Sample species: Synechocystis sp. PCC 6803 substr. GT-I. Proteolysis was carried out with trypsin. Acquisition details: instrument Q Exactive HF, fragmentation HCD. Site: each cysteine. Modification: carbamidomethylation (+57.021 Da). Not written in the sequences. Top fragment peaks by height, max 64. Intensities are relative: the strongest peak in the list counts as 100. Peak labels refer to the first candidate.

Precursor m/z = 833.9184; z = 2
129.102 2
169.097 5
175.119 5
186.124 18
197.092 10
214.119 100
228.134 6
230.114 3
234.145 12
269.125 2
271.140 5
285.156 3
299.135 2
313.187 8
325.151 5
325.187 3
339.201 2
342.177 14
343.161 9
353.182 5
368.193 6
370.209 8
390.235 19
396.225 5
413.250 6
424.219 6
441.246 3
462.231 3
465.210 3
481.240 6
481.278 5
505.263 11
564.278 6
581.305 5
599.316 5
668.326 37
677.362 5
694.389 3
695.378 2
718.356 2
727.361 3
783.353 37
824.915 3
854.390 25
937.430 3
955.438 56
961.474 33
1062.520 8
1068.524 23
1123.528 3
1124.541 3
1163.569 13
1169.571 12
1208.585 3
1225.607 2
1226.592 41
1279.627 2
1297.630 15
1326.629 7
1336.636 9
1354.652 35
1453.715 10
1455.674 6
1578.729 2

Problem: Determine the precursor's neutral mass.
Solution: First m/z − 1.00728, then × 2: 1665.822 Da.

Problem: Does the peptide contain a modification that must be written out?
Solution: Yes. Reportable: deamidation on N11.

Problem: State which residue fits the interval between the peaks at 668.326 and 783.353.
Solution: Between the peaks lies a gap of 115.027, matching asparagine (N) with deamidation, for which the residue mass is 115.027.

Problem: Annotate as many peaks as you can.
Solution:
214.119 → b2
955.438 → y9
1226.592 → y12
668.326 → y6
783.353 → y7
1354.652 → y14
854.390 → y8
1068.524 → y10
390.235 → y4
186.124 → a2
1297.630 → y13
342.177 → internal NVGA
234.145 → y2
1169.571 → y11
505.263 → y5
197.092 → b2-NH3
1453.715 → y15
1336.636 → y14-H2O
370.209 → b4
313.187 → b3
481.240 → b6-NH3
228.134 → internal VGA
413.250 → a5
424.219 → b5-NH3
271.140 → internal NVG
599.316 → b7
353.182 → b4-NH3
581.305 → b7-H2O
285.156 → internal VGAG
694.389 → b8-H2O
824.915 → p-H2O 2+
1208.585 → y12-H2O
230.114 → internal AGT
727.361 → y15 2+
937.430 → y9-H2O
441.246 → b5
129.102 → y1-H2O
695.378 → b8-NH3
1279.627 → y13-H2O
718.356 → y15-H2O 2+

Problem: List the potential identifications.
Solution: VNVGAGTITAN[Deamidated]YDGVSK - very strong, 99%

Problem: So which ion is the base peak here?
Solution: m/z 214.119 is assigned as b2, that is, the first 2 residues (VN), charge 1+.

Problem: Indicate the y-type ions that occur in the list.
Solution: y2, y4, y5, y6, y7, y8, y9, y10, y11, y12, y13, y14 and y15.

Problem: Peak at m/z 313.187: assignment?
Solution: Ion: b3. m/z: 313.187. Corresponds to the first 3 residues (VNV), charge 1+.

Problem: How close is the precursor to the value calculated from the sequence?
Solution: Taking 833.9178 as the calculated m/z, the error equals +0.8 ppm.